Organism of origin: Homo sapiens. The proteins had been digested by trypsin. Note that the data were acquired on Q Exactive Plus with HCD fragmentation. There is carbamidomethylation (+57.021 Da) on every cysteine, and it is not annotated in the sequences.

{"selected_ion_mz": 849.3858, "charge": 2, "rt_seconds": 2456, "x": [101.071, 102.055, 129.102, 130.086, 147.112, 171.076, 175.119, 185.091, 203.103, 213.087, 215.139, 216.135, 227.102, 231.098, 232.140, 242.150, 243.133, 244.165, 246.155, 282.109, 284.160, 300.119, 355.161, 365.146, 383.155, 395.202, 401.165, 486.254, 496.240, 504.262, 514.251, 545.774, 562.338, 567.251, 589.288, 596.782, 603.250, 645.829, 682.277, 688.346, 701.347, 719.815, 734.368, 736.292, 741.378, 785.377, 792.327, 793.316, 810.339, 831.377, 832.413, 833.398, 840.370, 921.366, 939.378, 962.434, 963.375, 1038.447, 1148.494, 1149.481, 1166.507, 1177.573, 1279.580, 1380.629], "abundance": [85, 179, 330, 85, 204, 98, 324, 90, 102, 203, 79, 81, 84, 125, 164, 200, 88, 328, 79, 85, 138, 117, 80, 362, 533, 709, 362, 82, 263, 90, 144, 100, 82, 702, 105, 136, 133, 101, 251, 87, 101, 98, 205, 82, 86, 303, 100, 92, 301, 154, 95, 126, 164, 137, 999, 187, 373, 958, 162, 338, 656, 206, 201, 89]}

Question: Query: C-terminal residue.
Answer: Arginine, R.

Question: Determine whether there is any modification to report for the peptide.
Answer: Reportable modification: yes; deamidation on N10.

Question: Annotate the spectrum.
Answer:
mz,ion
175.119,y1 +R
232.140,y2 +G
395.202,y3 +Y
567.251,y5 +GD
682.277,y6 +N[+0.9840]
810.339,y7 +Q
939.378,y8 +E
1038.447,y9 +V
1166.507,y10 +Q
1279.580,y11 +L
1380.629,y12 +T
231.098,b2 +ET
792.327,y7-H2O
793.316,y7-NH3
921.366,y8-H2O
1148.494,y10-H2O
1149.481,y10-NH3
213.087,b2-H2O
300.119,b3-H2O
401.165,b4-H2O
514.251,b5-H2O
741.378,b7-H2O
102.055,a1
203.103,a2
840.370,precursor-H2O++
215.139,internal-TL
242.150,internal-LQ
101.071,Q immonium

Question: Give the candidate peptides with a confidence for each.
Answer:
#1 ETSTLQVEQN[+0.9840]GDYGR (0.99)

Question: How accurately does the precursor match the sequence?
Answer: The m/z calculates to 849.3843, so the error is +1.8 ppm.

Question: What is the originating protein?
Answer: La-related protein 4 (LARP4, Q71RC2), residues 429 to 443.

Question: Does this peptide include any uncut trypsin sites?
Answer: No site was missed.

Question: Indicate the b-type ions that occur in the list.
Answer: b2.